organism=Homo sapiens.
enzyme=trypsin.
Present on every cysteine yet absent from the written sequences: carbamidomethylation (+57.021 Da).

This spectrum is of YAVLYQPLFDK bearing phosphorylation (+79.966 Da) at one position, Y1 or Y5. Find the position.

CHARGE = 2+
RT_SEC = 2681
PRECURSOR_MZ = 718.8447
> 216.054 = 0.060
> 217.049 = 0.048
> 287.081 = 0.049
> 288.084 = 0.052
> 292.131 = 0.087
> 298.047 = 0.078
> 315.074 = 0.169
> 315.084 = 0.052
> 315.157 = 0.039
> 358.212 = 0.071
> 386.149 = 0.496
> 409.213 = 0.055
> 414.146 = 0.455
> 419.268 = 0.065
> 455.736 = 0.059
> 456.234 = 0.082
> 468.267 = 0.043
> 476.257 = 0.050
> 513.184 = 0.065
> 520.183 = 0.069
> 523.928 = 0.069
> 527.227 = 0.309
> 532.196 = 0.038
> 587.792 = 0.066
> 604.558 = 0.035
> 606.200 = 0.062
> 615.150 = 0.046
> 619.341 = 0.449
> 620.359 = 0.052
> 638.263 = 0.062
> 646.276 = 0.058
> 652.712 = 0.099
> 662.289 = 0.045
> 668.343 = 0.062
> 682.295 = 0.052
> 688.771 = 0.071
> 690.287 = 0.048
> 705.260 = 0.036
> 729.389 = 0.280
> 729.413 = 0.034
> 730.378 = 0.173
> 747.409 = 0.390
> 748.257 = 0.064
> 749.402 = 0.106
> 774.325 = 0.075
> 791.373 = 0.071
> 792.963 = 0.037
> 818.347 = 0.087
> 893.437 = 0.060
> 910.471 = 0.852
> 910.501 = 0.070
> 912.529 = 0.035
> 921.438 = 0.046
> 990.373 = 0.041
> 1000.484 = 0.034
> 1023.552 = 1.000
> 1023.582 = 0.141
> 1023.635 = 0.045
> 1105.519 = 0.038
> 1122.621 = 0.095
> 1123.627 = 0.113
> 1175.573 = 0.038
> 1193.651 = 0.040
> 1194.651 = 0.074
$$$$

Judged by b3 at 414.146, y7 at 910.471 and y8 at 1023.552, the fit is to Y1 and not to Y5. The modified residue is Y1: Y[Phospho]AVLYQPLFDK.

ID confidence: very strong
Peak assignments:
- 287.081: a2
- 292.131: internal YQ
- 315.074: b2
- 358.212: internal PLF
- 386.149: a3
- 409.213: y3
- 414.146: b3
- 455.736: y7^2
- 527.227: b4
- 619.341: y5
- 690.287: b5
- 729.389: y6-18
- 730.378: y6-17
- 747.409: y6
- 818.347: b6
- 893.437: y7-17
- 910.471: y7
- 1023.552: y8
- 1122.621: y9
- 1123.627: y9 M+1
- 1175.573: b9
- 1193.651: y10